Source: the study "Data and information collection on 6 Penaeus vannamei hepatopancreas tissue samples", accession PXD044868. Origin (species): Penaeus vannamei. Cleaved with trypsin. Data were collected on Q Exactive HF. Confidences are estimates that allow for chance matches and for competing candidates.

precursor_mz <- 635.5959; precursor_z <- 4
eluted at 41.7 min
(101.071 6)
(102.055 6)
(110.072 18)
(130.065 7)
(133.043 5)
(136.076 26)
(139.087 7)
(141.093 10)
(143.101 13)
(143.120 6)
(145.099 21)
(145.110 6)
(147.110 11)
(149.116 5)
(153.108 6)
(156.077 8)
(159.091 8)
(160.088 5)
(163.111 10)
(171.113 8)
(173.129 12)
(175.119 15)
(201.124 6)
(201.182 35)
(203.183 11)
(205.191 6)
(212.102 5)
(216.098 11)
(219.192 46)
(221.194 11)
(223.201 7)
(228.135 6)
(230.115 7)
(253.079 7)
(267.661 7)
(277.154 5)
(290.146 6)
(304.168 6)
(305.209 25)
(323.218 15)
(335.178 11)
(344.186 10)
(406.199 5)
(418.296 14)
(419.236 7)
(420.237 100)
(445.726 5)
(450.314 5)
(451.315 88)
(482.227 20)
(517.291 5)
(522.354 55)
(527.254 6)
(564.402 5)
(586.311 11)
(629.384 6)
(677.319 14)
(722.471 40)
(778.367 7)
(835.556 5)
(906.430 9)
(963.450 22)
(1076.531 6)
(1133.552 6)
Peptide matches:
#1 (itraq8)-DPC(cam)TQGIGLENTNISLAK(itraq8)	99%
PTMs: an iTRAQ 8-plex tag on the N-terminus, carbamidomethylation on C3 and an iTRAQ 8-plex tag on K18; Chemical formula: C94[13C]14H183N29[15N]2O36S; Monoisotopic mass: 2538.3573 Da; Error: -1.1 ppm; Backbone bonds with an ion: 12 of 17; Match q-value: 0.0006; Source protein: thioredoxin-disulfide reductase (NADPH) (C7M84_005499, A0A3R7N326); Residues: 392-409; Precursor neutral mass: 2538.354 Da; Residues the ladder does not order: L9-N13, S15-L16
Identified fragments: 420.237 b1, 451.315 y1, 522.354 y2, 722.471 y4, 963.450 b6, 677.319 b3, 906.430 b5, 778.367 b4, 1076.531 b7, 228.135 GIG internal, 101.071 imm. Q, 102.055 imm. E, 1133.552 b8, 835.556 y5, 133.043 imm. C(cam), 517.291 b2